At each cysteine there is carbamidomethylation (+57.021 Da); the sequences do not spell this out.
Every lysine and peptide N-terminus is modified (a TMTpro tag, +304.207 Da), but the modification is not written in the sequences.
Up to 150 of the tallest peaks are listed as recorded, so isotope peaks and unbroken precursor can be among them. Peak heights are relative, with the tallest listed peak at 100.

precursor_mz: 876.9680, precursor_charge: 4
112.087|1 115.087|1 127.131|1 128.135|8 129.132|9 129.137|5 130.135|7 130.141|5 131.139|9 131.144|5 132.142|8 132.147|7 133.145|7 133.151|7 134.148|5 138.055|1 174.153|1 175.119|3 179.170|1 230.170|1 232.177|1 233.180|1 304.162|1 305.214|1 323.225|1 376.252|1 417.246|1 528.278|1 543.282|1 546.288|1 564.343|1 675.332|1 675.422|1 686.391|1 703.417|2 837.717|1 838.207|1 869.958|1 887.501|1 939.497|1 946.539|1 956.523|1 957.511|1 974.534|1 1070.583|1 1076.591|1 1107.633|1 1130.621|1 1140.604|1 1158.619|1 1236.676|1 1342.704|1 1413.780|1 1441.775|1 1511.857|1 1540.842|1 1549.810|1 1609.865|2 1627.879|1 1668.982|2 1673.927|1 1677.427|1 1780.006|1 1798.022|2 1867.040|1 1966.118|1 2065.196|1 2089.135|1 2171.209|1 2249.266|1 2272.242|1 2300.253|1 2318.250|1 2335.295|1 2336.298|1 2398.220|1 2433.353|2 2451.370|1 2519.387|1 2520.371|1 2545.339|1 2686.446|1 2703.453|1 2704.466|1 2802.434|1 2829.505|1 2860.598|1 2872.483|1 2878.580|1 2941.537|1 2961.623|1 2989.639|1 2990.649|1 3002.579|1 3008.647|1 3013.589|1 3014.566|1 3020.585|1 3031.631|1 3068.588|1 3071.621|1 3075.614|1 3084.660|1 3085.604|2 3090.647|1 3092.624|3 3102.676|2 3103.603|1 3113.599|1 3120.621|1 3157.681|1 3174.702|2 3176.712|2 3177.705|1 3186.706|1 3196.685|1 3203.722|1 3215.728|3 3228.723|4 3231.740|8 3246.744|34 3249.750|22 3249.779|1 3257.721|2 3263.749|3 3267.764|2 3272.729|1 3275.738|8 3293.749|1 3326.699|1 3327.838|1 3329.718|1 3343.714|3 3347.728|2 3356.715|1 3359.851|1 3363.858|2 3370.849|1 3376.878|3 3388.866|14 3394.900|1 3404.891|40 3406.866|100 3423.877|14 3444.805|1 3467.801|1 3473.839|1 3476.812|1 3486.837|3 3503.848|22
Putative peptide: AGGGRPSSPSPSVVS[Phospho]EKEKEELER
How sure: highly likely, 85%
Mods: phosphorylation on S15
Calculated mass: 3503.8443 Da
Mass error: -0.4 ppm
Matched intensity: 26%
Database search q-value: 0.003
Protein: Calcium-dependent secretion activator 1 (Cadps, Q62717)
Observed mass: 3503.843 Da
Order taken from the database: G2-R5, P6-S7, P9-S10, P11-S12
Labelled peaks:
175.119,y1
304.162,y2
417.246,y3
546.288,y4
675.332,y5
1107.633,y6
1236.676,y7
1668.982,y8
1798.022,y9
2802.434,y19
376.252,b1
703.417,b5
887.501,b7
974.534,b8
1158.619,b10
1342.704,b12
1441.775,b13
1540.842,b14
2398.220,b18
528.278,y4-18
1780.006,y9-18
1867.040,y10-98
1966.118,y11-98
2065.196,y12-98
2249.266,y14-98
2433.353,y16-98
2704.466,y19-98
3031.631,y23-98
686.391,b5-17
956.523,b8-18
957.511,b8-17
1140.604,b10-18
1609.865,b15-98
869.958,b16-98^2
2171.209,b17-98
2300.253,b18-98
2941.537,b20-18
675.422,a5
946.539,a8
1130.621,a10
1413.780,a13
112.087,immonium R-17
305.214,cleaved tag
127.131,reporter ion
128.135,reporter ion
129.132,reporter ion
129.137,reporter ion
130.135,reporter ion
130.141,reporter ion
131.139,reporter ion
131.144,reporter ion
132.142,reporter ion
132.147,reporter ion
133.145,reporter ion
133.151,reporter ion
134.148,reporter ion

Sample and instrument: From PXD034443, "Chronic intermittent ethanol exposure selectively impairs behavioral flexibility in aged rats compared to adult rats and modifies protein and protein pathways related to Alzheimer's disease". Organism of origin: Rattus norvegicus. Recorded for this sample: material: hippocampus; time: aged (70 weeks old at start); tmt mix: ethanol gavage and water gavage rats; fraction: 18. Peptides were produced with trypsin as the protease. Tandem mass spectra were obtained on Q Exactive HF.